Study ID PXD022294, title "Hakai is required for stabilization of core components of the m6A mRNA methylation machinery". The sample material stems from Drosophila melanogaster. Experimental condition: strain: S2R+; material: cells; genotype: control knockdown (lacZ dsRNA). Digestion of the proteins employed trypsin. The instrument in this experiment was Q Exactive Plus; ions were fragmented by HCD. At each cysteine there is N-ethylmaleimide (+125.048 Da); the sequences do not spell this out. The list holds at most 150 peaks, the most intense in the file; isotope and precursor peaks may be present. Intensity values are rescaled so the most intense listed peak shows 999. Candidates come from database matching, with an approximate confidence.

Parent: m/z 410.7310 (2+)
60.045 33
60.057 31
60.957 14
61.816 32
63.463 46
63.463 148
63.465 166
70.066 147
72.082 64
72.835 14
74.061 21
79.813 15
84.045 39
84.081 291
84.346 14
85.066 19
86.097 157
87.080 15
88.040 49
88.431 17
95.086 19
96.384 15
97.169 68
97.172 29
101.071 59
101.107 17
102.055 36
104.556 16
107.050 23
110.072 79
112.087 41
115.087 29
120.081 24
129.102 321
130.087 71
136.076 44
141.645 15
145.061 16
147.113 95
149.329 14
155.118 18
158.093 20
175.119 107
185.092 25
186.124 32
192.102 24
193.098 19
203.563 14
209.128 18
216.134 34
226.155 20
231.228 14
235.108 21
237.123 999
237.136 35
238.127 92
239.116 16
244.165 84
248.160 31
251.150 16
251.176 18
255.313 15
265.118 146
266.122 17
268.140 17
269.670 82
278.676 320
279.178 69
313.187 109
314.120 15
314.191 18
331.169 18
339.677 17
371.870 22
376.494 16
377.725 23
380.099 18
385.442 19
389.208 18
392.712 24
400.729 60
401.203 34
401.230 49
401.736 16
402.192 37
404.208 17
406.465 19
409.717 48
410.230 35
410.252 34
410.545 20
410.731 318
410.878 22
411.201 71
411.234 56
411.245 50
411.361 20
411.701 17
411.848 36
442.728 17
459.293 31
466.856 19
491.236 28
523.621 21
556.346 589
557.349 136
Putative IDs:
- TYPSKPK (85%)
- another sequence or form (15%)
Formula: C38H61N9O11; Calculated monoisotopic mass: 819.4491 Da; Error: -2.0 ppm; Share of listed intensity explained: 62%; Order not shown by the fragments: T1-Y2, S4-K5
Annotation:
60.05: imm(S)
70.07: imm(P)
74.06: a1
84.08: imm(K-NH3)
101.11: imm(K)
129.10: y1-H2O
130.09: y1-NH3
136.08: imm(Y)
147.11: y1
185.09: int PS
216.13: int SK
226.16: y2-H2O
237.12: a2
238.13: a2 13C
244.17: y2
265.12: b2
266.12: b2 13C
269.67: y5-H2O²⁺
278.68: y5²⁺
279.18: y5²⁺ 13C
313.19: int PSK
314.19: int PSK 13C
410.73: p²⁺
411.23: p²⁺ 13C
459.29: y4
556.35: y5
557.35: y5 13C